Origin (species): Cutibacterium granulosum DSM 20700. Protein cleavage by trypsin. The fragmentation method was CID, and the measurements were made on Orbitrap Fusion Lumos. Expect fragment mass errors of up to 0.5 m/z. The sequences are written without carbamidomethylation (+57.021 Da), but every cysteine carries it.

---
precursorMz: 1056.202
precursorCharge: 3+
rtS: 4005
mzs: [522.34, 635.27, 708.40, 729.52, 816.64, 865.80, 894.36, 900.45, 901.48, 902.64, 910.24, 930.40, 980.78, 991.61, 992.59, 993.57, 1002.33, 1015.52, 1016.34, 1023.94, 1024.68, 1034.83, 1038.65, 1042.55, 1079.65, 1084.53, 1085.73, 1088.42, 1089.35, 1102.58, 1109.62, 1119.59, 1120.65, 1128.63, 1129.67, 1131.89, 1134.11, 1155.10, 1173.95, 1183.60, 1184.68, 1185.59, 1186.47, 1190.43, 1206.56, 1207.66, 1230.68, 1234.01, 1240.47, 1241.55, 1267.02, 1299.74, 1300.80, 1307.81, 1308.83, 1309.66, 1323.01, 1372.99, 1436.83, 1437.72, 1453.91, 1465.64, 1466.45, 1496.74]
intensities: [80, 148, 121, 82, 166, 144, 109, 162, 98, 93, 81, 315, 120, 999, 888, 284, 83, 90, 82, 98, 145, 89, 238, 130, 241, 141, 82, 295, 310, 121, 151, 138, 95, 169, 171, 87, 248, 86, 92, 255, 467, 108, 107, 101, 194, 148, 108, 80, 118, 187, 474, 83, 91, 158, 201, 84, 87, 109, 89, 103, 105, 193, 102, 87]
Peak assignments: {"y6": 708.40, "y8": 894.36, "y9": 991.61, "y12": 1308.83, "y13": 1437.72, "y19^2+": 1042.55, "y23^2+": 1267.02, "y26^2+": 1453.91, "b4": 522.34, "b5": 635.27, "b15^2+": 865.80, "b16^2+": 930.40, "b17^2+": 980.78, "b27^2+": 1496.74, "b11-H2O": 1299.74, "b11-NH3": 1300.80, "y12 isotope": 1309.66}
Plausible peptides:
1) YPNFLPITHPHLAEVETSQ[Deamidated]PADMFAAIR, probability 35%